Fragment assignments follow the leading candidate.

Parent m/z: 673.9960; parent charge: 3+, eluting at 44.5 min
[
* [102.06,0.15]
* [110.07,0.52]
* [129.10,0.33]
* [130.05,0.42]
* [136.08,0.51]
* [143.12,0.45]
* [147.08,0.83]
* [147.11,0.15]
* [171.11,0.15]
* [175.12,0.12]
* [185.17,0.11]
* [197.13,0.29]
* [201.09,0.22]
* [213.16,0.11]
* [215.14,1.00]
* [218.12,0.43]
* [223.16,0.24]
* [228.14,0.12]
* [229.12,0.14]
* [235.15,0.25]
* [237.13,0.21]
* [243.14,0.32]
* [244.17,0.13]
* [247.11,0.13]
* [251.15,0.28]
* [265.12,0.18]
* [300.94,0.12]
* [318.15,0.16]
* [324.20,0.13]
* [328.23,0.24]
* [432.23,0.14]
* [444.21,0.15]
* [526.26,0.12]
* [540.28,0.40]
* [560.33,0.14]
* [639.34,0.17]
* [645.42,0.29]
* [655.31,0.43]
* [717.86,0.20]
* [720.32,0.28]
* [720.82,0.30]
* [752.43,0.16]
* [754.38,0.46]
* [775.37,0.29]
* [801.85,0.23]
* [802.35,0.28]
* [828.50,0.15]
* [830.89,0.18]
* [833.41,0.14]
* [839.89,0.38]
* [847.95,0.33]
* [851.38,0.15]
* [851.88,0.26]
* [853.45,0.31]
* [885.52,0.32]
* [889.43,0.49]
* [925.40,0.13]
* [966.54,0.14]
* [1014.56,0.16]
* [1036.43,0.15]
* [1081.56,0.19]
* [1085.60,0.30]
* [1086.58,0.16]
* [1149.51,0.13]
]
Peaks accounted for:
175.12	y1
540.28	y4
655.31	y5
754.38	y6
853.45	y7
966.54	y8
1081.56	y9
717.86	y12^2
775.37	y13^2
839.89	y14^2
889.43	y15^2
243.14	b2
802.35	b7
830.89	y14-18^2
324.20	b3-18
1036.43	b9-18
1149.51	b10-18
102.06	a1
215.14	a2
185.17	internal IV-28
213.16	internal IV
229.12	internal VE
237.13	internal TY-28
247.11	internal TY-18
265.12	internal TY
110.07	imm(H)
136.08	imm(Y)
Proposed peptide: EIVEDESHDIVVDTTYR (almost certain)
Molecular formula: C86H134N22O34; Theoretical neutral mass: 2018.9433 Da; Explained intensity: 46%; Measured neutral mass: 2018.966 Da; Order not fixed by the main ion series: E1-I2, E6-S7, T14-Y16

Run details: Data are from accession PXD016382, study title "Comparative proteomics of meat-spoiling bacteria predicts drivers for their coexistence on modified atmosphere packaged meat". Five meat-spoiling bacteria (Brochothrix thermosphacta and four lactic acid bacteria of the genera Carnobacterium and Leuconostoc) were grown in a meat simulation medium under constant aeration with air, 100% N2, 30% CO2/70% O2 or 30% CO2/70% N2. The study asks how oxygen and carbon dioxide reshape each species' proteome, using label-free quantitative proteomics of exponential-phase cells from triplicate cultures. Recorded for this sample: material: bacterial cells; medium: meat simulation medium; time: exponential growth phase. Digest: trypsin. Spectra were recorded on Q Exactive HF-X using HCD fragmentation.